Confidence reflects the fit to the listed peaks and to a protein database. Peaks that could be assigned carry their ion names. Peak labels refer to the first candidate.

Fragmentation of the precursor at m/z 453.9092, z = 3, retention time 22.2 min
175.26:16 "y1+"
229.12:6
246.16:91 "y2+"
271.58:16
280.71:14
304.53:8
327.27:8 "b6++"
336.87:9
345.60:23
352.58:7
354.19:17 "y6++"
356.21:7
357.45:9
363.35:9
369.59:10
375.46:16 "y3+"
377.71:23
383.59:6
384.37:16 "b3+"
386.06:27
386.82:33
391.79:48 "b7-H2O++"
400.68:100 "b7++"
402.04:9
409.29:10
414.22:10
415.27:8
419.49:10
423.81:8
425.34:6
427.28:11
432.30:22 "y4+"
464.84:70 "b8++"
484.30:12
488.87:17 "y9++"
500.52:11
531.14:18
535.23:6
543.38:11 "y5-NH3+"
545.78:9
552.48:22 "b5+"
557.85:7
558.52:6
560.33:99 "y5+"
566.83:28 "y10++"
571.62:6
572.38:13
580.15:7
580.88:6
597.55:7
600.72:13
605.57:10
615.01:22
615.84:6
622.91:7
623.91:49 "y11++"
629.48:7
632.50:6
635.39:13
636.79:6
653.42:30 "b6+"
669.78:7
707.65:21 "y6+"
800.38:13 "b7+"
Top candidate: LNRPATFQGEAR
Confidence: 99%
Other possibilities: none close
Modified residues: none
Mass error: +0.2 ppm
Intensity explained: 59%
Precursor neutral mass: 1358.706 Da

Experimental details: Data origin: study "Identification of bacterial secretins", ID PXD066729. Experimental condition: organism: Myxococcus xanthus; strain: DK1622; material: cell envelope. The digestion used trypsin. Setup: LTQ Orbitrap Elite, CID. Fragment masses are of low resolution, good to about 0.5 m/z.